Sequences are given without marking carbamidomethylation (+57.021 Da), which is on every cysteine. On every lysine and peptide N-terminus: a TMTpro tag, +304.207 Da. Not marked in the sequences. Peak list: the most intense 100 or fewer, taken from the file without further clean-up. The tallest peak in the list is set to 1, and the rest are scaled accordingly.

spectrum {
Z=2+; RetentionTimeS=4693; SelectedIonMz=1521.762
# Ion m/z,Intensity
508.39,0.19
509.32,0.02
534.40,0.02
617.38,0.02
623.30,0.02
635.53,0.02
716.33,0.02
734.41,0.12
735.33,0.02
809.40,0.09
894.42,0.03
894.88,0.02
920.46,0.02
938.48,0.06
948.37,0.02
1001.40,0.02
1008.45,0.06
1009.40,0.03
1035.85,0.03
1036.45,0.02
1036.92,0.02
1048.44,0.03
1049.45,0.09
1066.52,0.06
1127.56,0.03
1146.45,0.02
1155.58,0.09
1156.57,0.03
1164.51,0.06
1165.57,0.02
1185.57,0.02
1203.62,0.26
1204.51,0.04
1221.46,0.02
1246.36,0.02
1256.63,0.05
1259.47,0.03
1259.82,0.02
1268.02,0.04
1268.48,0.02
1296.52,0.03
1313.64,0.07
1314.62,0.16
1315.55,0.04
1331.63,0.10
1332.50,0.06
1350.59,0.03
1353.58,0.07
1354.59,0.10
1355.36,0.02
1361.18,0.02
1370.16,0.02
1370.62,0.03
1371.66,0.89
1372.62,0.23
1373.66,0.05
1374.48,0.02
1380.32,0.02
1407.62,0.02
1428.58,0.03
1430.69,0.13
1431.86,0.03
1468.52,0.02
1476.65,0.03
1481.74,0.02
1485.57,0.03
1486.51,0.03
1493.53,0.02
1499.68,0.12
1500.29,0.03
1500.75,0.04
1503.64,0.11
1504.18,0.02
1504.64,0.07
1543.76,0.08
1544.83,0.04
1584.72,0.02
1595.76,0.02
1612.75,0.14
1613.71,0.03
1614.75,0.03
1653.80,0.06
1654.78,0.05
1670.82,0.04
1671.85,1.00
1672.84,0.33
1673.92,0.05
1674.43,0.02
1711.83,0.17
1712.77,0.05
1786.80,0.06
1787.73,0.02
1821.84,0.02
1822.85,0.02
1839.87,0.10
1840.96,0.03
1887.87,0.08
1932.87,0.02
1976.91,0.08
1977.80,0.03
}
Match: TQTVCNFTDGALVQHQEWDGK
Match confidence: very strong, 99%
Other possibilities: none in contention
Theoretical neutral mass: 3041.5162 Da
Matched intensity: 81%
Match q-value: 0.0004
Precursor neutral mass: 3041.509 Da
Ion assignments:
y12: 1671.85
b9: 1371.66
y12 isotope: 1672.84
y7: 1203.62
b9 isotope: 1372.62
y2: 508.39
b13: 1711.83
y8-NH3: 1314.62
b12: 1612.75
y9: 1430.69
b11: 1499.68
b4: 734.41
b9-NH3: 1354.59
b14: 1839.87
y8: 1331.63
b7: 1155.58
y4: 809.40
y6-NH3: 1049.45
y14: 1887.87
y10: 1543.76
b15: 1976.91
b9-H2O: 1353.58
y8-H2O: 1313.64
y6: 1066.52
y8 isotope: 1332.50
y5: 938.48
b6: 1008.45
y13: 1786.80
y12-H2O: 1653.80
b8: 1256.63
b13 isotope: 1712.77
y10 isotope: 1544.83
y8-NH3 isotope: 1315.55
b7 isotope: 1156.57
y11: 1614.75
b10: 1428.58
b15 isotope: 1977.80
y6-H2O: 1048.44
a7: 1127.56
b12 isotope: 1613.71
b5: 894.42
b6 isotope: 1009.40
b14 isotope: 1840.96
y9 isotope: 1431.86
y7-H2O: 1185.57
b14-NH3: 1822.85
b4 isotope: 735.33
b12-NH3: 1595.76
y3: 623.30
y2 isotope: 509.32
b14-H2O: 1821.84
y13 isotope: 1787.73

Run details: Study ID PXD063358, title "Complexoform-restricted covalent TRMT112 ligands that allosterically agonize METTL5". This one is from Homo sapiens. Conditions of this sample: strain: Ramos; material: cells; extract: streptavidin enrichment of probe-labelled proteins (protein-directed ABPP); method: TMT multiplex, MS3, Orbitrap; multiplexed conditions: DMSO or competitors FWG-1A, FWG-1B, FWG-2A, FWG-2B (50 µM, 3 h) followed by alkyne probes FWG-3A, FWG-3B, FWG-4A, FWG-4B (10 µM, 1 h); fraction: 07. The peptides result from digestion with trypsin. Fragmented using CID. Fragment tolerance: 0.5 m/z.